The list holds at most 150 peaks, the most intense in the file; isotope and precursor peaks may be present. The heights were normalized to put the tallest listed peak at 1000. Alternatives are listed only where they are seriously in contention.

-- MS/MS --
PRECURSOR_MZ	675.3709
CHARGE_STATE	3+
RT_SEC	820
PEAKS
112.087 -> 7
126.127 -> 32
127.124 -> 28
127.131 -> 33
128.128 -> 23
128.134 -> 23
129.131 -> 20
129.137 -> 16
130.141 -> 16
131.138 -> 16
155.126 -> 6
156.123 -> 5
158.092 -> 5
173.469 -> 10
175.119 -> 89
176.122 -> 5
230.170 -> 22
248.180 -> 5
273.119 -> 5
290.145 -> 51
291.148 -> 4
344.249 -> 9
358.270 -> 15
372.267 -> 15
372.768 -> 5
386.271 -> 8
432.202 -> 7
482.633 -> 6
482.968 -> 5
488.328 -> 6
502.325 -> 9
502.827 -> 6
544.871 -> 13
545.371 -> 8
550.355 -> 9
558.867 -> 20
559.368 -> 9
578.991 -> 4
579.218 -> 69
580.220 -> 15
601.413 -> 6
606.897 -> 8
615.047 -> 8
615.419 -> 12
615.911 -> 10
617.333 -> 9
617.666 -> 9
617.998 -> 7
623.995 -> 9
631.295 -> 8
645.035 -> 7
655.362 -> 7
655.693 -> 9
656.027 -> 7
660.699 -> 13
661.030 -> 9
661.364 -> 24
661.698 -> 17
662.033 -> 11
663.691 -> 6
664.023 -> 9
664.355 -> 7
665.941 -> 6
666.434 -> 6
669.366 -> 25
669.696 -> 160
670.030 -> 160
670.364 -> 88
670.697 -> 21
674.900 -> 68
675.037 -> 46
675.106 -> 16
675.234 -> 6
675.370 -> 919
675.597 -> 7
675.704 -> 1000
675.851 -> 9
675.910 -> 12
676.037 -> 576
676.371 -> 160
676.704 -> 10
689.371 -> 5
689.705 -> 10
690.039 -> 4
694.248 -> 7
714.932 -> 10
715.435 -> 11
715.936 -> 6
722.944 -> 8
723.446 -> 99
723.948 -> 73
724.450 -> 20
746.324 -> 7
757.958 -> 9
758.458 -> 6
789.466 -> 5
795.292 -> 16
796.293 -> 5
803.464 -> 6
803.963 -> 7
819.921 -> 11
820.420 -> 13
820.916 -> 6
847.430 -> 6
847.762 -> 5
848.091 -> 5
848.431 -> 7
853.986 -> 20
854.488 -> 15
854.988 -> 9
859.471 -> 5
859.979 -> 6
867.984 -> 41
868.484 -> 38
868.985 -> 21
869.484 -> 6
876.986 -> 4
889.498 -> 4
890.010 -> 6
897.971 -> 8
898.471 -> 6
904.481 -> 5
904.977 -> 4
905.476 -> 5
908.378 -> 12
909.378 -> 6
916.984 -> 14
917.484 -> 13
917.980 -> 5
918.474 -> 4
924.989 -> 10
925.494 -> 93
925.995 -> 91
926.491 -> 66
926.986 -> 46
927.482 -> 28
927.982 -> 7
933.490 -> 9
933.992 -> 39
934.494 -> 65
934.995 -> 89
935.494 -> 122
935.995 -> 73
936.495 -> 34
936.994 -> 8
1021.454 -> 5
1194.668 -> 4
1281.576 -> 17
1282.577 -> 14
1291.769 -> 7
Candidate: [TMT6plex]-RK[TMT6plex]PYLITDC[Carbamidomethyl]EDR, very high, 99%
Elemental formula: C82[13C]8H148N22[15N]2O26S
Calculated monoisotopic mass: 2023.0926 Da
Error: -0.9 ppm
Backbone bonds with an ion: 10 of 11
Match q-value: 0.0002
Protein match: Acetyl-CoA hydrolase (CTHT_0015140, G0S1X1)
Order not shown by the fragments: P3-Y4
Explained peaks:
175.119  y1
290.145  y2
579.218  y4
694.248  y5
795.292  y6
908.378  y7
1021.454  y8
1281.576  y10
819.921  y11^2
386.271  b1
372.267  b2^2
502.325  b4^2
558.867  b5^2
723.446  b8^2
803.464  b9^2
867.984  b10^2
925.494  b11^2
158.092  y1-17
273.119  y2-17
550.355  b5-17^2
606.897  b6-17^2
714.932  b8-17^2
859.471  b10-17^2
916.984  b11-17^2
669.366  precursor-18^3
669.696  precursor-17^3
675.370  precursor^3
112.087  imm(R-17)
230.170  cleaved tag
126.127  tag reporter
127.124  tag reporter
127.131  tag reporter
128.128  tag reporter
128.134  tag reporter
129.131  tag reporter
129.137  tag reporter
130.141  tag reporter
131.138  tag reporter
176.122  y1 M+1
291.148  y2 M+1
372.768  b2^2 M+1
502.827  b4^2 M+1
559.368  b5^2 M+1
580.220  y4 M+1
670.030  precursor-17^3 M+1
670.364  precursor-17^3 M+2
670.697  precursor-17^3 M+3
675.704  precursor^3 M+1
676.037  precursor^3 M+2
676.371  precursor^3 M+3
715.435  b8-17^2 M+1
715.936  b8-17^2 M+2
723.948  b8^2 M+1
724.450  b8^2 M+2
796.293  y6 M+1
803.963  b9^2 M+1
820.420  y11^2 M+1
820.916  y11^2 M+2
859.979  b10-17^2 M+1
868.484  b10^2 M+1
868.985  b10^2 M+2
869.484  b10^2 M+3
909.378  y7 M+1
917.484  b11-17^2 M+1
917.980  b11-17^2 M+2
918.474  b11-17^2 M+3
925.995  b11^2 M+1
926.491  b11^2 M+2
926.986  b11^2 M+3
1282.577  y10 M+1

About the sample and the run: The sample is from Thermochaetoides thermophila. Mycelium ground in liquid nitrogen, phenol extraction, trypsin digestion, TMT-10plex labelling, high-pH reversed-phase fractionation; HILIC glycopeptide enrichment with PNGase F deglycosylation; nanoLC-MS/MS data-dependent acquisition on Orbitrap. The digesting enzyme was trypsin. Peptides were fragmented with HCD and the spectra were recorded on Q Exactive Plus.